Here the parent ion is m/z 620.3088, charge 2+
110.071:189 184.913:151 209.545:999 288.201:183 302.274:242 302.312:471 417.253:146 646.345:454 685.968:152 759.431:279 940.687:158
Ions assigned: 288.201: y2 +LR, 417.253: y3 +E, 646.345: y6 +SAA, 759.431: y7 +I, 110.071: immonium H
Putative IDs: {"DGNGHISAAELR": "good"}
Mods: none
Monoisotopic mass: 1238.6004 Da
Explained intensity: 37%
Cleavages seen: 4 of 11
Observed mass: 1238.603 Da
Order taken from the database: D1-H5, S7-A9, L11-R12

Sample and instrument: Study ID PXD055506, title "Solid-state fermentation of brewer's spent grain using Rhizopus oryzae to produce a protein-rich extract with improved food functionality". The study's record names Hordeum vulgare and Rhizopus arrhizus. Conditions of this sample: treatment: solid-state fermentation with Rhizopus oryzae; material: brewer's spent grain. Protein cleavage by trypsin. Precursors were fragmented using HCD; instrument: Q Exactive HF.